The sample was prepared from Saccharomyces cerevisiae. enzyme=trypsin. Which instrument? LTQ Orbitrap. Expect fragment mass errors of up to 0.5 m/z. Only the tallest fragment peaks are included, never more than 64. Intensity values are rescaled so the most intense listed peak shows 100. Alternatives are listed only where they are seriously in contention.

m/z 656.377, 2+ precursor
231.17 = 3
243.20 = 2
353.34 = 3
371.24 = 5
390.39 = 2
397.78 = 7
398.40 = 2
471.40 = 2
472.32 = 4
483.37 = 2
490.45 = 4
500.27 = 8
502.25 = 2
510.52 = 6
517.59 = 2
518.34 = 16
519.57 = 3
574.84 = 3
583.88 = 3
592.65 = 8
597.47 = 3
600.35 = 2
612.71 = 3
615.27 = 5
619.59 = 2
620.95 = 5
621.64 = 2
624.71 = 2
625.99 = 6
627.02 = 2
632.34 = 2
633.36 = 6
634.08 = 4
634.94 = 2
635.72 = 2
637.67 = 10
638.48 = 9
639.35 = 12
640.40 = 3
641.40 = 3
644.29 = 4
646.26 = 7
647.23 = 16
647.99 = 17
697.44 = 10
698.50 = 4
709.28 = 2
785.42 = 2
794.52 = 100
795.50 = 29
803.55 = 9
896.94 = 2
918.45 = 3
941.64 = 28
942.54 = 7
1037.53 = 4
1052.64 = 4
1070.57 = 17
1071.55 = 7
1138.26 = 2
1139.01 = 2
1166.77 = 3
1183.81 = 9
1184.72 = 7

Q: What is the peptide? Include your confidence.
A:
1. KIEFPPPSVAAR (confident, 99%)

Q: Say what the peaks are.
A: 600.35 -> y6, 697.44 -> y7, 794.52 -> y8, 397.78 -> y8++, 941.64 -> y9, 471.40 -> y9++, 1070.57 -> y10, 1183.81 -> y11, 371.24 -> b3, 518.34 -> b4, 615.27 -> b5, 1052.64 -> y10-H2O, 353.34 -> b3-H2O, 500.27 -> b4-H2O, 597.47 -> b5-H2O, 647.23 -> precursor-H2O++, 698.50 -> y7 isotope, 795.50 -> y8 isotope, 942.54 -> y9 isotope, 1071.55 -> y10 isotope, 1184.72 -> y11 isotope

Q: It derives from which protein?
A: 26S proteasome regulatory subunit 8 homolog (RPT6, Q01939), residues 313 to 324.

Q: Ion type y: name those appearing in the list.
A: y6, y7, y8, y9, y10 and y11.

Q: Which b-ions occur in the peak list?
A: b3, b4 and b5.

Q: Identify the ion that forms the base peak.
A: The signal at m/z 794.52 is annotated y8: the last 8 residues (PPPSVAAR), charge 1+.